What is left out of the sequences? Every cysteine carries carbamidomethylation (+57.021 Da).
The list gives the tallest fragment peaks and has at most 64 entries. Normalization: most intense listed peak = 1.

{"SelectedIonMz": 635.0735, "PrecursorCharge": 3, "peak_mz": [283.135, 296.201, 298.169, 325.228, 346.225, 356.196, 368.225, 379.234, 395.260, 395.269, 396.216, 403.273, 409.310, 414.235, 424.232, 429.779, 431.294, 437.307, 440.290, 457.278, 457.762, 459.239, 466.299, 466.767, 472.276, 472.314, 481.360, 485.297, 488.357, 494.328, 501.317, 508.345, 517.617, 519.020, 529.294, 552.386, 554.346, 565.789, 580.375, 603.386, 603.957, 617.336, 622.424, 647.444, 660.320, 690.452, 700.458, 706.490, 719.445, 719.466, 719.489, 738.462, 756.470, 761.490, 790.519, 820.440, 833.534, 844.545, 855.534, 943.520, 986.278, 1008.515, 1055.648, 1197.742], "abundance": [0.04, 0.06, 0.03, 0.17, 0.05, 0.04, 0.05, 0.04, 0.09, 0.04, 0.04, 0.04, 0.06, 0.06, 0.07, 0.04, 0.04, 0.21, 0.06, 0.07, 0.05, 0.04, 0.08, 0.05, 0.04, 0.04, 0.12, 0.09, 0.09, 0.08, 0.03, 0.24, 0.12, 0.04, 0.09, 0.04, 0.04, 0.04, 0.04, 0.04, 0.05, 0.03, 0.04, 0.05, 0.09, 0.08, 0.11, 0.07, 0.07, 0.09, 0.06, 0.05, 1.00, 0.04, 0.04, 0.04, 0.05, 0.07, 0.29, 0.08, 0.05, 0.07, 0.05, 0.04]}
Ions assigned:
756.470: y8
855.534: y9
1055.648: y11
1197.742: y13
296.201: b3
706.490: b7
Leading candidate: VVPILLAAASLVGGGLVALR(me) - 0.35; something else - 0.65

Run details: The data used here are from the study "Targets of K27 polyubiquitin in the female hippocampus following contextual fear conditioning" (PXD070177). Organism(s): Rattus norvegicus. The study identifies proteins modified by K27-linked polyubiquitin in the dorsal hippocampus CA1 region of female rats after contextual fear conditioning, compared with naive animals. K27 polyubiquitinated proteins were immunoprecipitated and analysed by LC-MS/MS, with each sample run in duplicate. Sample details: strain: Sprague-Dawley; material: dorsal hippocampus CA1; extract: K27 polyubiquitin immunoprecipitation; sex: female. The digest was prepared with trypsin. Which instrument? Bruker Daltonics timsTOF series.